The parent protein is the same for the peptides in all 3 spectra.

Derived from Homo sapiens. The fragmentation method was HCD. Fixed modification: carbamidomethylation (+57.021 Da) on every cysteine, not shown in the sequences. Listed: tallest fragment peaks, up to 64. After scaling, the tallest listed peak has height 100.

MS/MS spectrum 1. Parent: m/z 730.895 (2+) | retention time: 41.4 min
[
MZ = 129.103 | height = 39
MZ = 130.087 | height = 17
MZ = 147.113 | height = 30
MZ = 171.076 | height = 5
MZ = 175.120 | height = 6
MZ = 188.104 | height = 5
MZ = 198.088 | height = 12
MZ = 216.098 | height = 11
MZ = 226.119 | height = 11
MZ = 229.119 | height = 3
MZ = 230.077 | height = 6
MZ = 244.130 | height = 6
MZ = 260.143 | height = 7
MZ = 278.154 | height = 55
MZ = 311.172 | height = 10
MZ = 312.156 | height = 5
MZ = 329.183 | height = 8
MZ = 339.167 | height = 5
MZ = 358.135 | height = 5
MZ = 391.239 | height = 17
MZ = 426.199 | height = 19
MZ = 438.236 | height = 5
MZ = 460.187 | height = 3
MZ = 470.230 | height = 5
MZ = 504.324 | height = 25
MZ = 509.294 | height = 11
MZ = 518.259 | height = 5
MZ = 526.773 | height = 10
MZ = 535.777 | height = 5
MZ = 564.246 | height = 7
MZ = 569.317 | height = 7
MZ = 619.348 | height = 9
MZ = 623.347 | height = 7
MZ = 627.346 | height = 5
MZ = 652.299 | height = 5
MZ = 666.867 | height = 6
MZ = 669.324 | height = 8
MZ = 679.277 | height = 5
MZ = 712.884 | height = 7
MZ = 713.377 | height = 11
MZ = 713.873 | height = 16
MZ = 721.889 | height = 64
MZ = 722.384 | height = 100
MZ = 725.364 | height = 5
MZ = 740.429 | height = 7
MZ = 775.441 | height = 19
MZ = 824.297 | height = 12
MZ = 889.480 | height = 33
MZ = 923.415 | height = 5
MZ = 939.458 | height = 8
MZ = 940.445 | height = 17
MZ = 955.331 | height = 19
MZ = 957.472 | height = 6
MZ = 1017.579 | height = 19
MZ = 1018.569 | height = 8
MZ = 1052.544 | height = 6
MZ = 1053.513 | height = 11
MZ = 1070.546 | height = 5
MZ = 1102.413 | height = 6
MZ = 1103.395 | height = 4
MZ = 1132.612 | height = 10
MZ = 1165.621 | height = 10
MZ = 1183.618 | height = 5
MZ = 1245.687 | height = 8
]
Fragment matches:
722.384  precursor-NH3++
721.889  precursor-H2O++
278.154  y2+
129.103  y1-H2O+
889.480  y8+
147.113  y1+
504.324  y4+
426.199  b4-H2O+
1017.579  y9+
775.441  y7+
391.239  y3+
130.087  y1-NH3+
940.445  b9-NH3+
198.088  b2-H2O+
509.294  y9++
216.098  b2+
1053.513  b10-NH3+
311.172  b3-H2O+
1132.612  y10+
526.773  b10-H2O++
1165.621  b11-H2O+
619.348  y5+
329.183  b3+
669.324  b6-NH3+
939.458  b9-H2O+
1245.687  y11+
260.143  y2-H2O+
623.347  y11++
666.867  y12++
957.472  b9+
244.130  int(DK)
1052.544  b10-H2O+
1183.618  b11+
1070.546  b10+
470.230  b9-H2O++
312.156  b3-NH3+
188.104  a2+
725.364  b7-H2O+
535.777  b10++
229.119  int(LD)
Sequence: QSLDKNGVDLLMK (confidence 0.99)

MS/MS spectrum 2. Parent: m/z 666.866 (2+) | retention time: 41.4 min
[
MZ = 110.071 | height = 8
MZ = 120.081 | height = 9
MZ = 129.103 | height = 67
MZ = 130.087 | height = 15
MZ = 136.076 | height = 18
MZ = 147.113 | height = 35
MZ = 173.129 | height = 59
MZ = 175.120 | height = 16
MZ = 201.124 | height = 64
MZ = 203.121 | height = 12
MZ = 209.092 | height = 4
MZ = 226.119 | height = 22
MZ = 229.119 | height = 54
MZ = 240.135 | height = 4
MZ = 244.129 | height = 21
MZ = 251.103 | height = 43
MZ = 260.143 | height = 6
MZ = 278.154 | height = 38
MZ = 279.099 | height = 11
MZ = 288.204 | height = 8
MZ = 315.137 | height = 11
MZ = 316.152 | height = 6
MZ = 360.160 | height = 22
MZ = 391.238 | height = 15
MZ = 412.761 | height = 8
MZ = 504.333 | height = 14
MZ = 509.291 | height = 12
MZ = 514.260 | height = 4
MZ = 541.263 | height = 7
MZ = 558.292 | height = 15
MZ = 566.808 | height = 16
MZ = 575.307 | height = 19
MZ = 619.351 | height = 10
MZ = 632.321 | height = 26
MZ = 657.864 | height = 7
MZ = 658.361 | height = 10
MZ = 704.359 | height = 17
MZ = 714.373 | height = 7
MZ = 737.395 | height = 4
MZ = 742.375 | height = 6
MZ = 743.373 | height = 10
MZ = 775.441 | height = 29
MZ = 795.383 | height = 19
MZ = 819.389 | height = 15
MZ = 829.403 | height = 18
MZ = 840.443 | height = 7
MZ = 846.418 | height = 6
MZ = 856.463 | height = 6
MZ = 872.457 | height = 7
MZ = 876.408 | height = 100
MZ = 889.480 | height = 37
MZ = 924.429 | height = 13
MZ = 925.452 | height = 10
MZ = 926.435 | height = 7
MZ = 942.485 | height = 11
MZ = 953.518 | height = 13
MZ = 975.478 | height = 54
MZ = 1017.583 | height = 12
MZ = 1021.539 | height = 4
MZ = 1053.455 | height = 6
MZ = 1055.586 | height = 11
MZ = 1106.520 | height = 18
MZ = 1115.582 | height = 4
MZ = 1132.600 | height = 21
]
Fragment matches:
129.103  y1-H2O+
201.124  b2+
173.129  a2+
229.119  int(LD)
278.154  y2+
889.480  y8+
147.113  y1+
775.441  y7+
244.129  int(DK)
1132.600  y10+
829.403  b8+
566.808  y10++
558.292  b5+
130.087  y1-NH3+
391.238  y3+
509.291  y9++
1017.583  y9+
1055.586  b10+
942.485  b9+
658.361  precursor-NH3++
619.351  y5+
925.452  b9-NH3+
541.263  b5-NH3+
872.457  y8-NH3+
657.864  precursor-H2O++
714.373  b7+
260.143  y2-H2O+
316.152  b3+
1115.582  y10-NH3+
Sequence: SLDKNGVDLLMK (confidence 0.99)

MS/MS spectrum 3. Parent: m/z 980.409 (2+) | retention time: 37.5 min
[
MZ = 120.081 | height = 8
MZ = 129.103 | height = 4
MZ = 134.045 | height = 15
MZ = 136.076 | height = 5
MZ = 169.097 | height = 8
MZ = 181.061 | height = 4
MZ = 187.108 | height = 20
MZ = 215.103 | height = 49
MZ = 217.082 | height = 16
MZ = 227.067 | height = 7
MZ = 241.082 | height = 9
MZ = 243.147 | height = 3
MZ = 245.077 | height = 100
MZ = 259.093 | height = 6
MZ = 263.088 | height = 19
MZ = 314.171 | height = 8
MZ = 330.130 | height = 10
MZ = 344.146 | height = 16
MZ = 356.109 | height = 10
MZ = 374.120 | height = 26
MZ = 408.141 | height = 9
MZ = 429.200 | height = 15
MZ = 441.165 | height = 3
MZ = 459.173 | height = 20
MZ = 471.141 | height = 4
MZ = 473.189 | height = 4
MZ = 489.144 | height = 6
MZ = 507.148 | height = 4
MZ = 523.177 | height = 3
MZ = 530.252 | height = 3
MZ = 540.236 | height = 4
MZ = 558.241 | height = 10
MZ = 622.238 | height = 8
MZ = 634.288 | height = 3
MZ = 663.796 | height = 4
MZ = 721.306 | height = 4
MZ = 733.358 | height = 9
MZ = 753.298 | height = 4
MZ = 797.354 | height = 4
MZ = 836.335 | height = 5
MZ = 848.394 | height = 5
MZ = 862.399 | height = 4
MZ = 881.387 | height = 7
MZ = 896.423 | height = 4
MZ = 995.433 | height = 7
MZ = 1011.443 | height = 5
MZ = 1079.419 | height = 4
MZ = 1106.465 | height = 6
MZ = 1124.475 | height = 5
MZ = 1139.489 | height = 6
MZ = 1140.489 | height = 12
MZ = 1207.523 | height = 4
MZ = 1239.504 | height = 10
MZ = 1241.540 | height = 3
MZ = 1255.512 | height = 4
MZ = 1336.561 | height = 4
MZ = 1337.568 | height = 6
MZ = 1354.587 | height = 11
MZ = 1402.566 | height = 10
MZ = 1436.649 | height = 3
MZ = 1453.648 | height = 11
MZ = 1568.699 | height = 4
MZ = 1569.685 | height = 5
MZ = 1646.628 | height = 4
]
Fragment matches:
245.077  y2-H2O+
215.103  b2+
374.120  y3-H2O+
459.173  int(DVDE)
187.108  a2+
263.088  y2+
344.146  int(VDE)
429.200  b4+
134.045  y1+
1354.587  b11+
1453.648  b12+
330.130  int(DVD)
1239.504  y10+
1402.566  y11+
558.241  b5+
408.141  int(DEY)
241.082  int(EE-H2O)
314.171  b3+
120.081  Imm-F
881.387  y7+
995.433  y8+
489.144  y4-H2O+
259.093  int(EE)
1106.465  y9-H2O+
1337.568  b11-NH3+
836.335  b7+
1124.475  y9+
136.076  Imm-Y
753.298  y6+
1207.523  b10+
540.236  b5-H2O+
721.306  b6+
1079.419  b9+
1646.628  y13+
1336.561  b11-H2O+
473.189  int(VDEE)
243.147  int(NK)
Sequence: VDVDEYDENKFVDEED (confidence 0.99)

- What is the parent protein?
  Actin-related protein 2/3 complex subunit 5 (ARPC5, O15511).

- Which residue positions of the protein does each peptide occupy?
  VDVDEYDENKFVDEED (14-29), QSLDKNGVDLLMK (96-108), SLDKNGVDLLMK (97-108).

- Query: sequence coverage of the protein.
  19% of the protein: 29 of 151 residues.